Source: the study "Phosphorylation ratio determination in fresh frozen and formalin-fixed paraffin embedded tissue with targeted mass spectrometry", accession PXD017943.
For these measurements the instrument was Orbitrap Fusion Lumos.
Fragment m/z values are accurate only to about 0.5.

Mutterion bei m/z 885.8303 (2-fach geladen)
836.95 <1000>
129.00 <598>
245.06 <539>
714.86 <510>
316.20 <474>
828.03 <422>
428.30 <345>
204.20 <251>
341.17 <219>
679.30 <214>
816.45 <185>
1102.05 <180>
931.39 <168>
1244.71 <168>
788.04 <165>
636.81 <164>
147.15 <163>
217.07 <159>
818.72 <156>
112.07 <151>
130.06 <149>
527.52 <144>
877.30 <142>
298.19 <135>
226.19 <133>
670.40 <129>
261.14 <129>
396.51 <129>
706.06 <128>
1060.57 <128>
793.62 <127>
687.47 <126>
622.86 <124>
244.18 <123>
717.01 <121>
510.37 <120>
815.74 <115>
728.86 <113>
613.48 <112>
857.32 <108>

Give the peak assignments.
y1 = 147.15, y2 = 204.20, a2 = 217.07, b2 = 245.06, b3-H2O = 298.19, b3 = 316.20, y3 = 341.17, y4 = 428.30, y5-NH3 = 510.37, y5 = 527.52, y11-H3PO4(2+) = 622.86, y6-NH3 = 670.40, y6 = 687.47, y13-H3PO4(2+) = 714.86, y7 = 816.45, parent-H3PO4(2+) = 836.95, b8-H3PO4 = 857.32, y8 = 931.39, y9 = 1060.57

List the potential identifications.
DEALS[+79.9663]DEDEC[+57.0215]VSHGK - 99%

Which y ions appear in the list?
y1, y2, y3, y4, y5, y6, y7, y8 and y9.

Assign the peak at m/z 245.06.
It is b2 at m/z 245.06: the first 2 residues (DE), charge 1+.

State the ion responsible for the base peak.
The ion parent-H3PO4(2+) accounts for m/z 836.95: the whole peptide after loss of phosphoric acid.

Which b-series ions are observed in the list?
b2 and b3.